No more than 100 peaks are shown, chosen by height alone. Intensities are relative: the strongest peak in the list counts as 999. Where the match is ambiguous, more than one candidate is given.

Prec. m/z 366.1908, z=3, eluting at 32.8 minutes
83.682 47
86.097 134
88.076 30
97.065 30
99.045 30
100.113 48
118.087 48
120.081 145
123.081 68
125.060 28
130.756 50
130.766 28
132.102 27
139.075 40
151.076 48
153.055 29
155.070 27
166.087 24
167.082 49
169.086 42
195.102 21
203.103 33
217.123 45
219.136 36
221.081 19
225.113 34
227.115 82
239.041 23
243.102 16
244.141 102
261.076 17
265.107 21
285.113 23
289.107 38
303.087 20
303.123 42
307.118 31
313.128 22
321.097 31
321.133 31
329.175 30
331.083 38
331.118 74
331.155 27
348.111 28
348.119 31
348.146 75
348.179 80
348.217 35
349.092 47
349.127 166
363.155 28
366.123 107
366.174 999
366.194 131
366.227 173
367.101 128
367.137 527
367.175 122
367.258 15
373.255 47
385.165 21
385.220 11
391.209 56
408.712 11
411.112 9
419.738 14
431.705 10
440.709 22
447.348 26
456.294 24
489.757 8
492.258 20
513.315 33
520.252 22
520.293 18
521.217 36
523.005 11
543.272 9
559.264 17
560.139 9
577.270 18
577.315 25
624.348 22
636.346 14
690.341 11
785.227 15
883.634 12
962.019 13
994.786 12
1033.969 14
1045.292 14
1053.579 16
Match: SRFEGM[+15.9949]RVV
ID confidence: 99%
Modified residues: oxidation on M6
Molecular formula: C46H77N15O14S
Bond coverage: 7 of 8
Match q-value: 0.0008
Ion assignments:
120.081,imm F
366.194,prec^3+
244.141,b2
227.115,b2-NH3
391.209,b3
118.087,y1
373.255,y3
513.315,y5-CH4SO
577.315,y5
456.294,y4-CH4SO
440.709,b7^2+
520.252,b4
492.258,a4
520.293,y4
577.270,b5
559.264,b5-H2O
431.705,b7-H2O^2+

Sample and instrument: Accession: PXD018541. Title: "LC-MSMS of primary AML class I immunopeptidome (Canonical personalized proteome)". Sampled organism(s): Homo sapiens. Recorded for this sample: material: leukemic blasts; clinical group: acute myeloid leukemia; extract: MHC class I peptides. Protease digestion: not performed. Mass spectrometer: Q Exactive HF.